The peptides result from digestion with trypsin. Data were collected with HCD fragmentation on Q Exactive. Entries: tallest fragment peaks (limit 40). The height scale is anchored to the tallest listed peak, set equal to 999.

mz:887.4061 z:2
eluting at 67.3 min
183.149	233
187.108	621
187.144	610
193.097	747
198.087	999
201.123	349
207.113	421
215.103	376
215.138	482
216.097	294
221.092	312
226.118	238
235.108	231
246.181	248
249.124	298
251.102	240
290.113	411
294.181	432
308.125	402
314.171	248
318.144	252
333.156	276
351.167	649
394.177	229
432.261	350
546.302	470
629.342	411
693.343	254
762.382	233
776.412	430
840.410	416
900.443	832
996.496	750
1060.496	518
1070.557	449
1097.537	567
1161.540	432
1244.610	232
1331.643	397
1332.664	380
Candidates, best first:
  ASGYSFTGYYMNWVK | 70%
  ASGYSFTGYFM(+15.99)NWVK | 20%
More than one peptide fits the precursor and some of the fragments.
Assigned peaks (first sequence): {"198.09": "b3-H2O", "1060.50": "y8", "546.30": "y4", "1161.54": "y9", "840.41": "y6", "290.11": "internal-SGY-H2O", "308.13": "internal-SGY", "432.26": "y3", "216.10": "b3", "246.18": "y2"}